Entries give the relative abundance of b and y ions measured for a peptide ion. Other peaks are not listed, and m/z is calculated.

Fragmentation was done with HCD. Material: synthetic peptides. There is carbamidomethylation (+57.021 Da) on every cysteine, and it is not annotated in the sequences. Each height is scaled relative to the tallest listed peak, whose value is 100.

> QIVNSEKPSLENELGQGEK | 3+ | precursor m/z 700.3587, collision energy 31
147.113  5 y1, 242.150  99 b2, 333.177  10 y3
341.218  12 b3, 455.261  2 b4, 461.235  4 y4
518.257  23 y5, 631.341  17 y6, 650.823  9 y12^2
714.870  14 y13^2, 734.868  3 b13^2, 760.384  7 y7
779.391  8 y14^2, 822.907  14 y15^2, 874.427  18 y8
879.929  58 y16^2, 912.460  5 b17^2, 929.463  100 y17^2
976.982  3 b18^2, 986.005  4 y18^2, 1003.469  11 y9
1116.553  4 y10, 1203.585  6 y11, 1300.638  58 y12
1428.733  3 y13

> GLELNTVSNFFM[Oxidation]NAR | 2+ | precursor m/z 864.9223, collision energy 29
171.113  43 b2, 175.119  13 y1, 246.156  6 y2
300.155  61 b3, 360.199  9 y3, 413.239  11 b4
507.234  14 y4, 527.282  5 b5, 628.330  8 b6
654.303  20 y5, 715.348  4 y12^2, 727.398  4 b7
801.371  17 y6, 915.414  21 y7, 1002.446  100 y8
1101.515  32 y9, 1202.562  30 y10, 1316.605  29 y11
1429.689  6 y12

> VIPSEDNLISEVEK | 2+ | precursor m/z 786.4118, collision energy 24
147.113  1 y1, 213.160  4 b2, 276.155  1 y2
310.213  1 b3, 375.224  1 y3, 397.245  1 b4
504.266  1 y4, 526.287  1 b5, 588.293  1 y10^2
591.298  2 y5, 631.809  1 y11^2, 641.314  1 b6
680.336  100 y12^2, 704.383  2 y6, 736.878  1 y13^2
755.357  1 b7, 817.467  1 y7, 868.441  1 b8
931.509  1 y8, 981.525  1 b9, 1046.536  1 y9
1175.579  1 y10, 1262.611  1 y11, 1296.668  1 b12
1359.664  8 y12, 1425.711  1 b13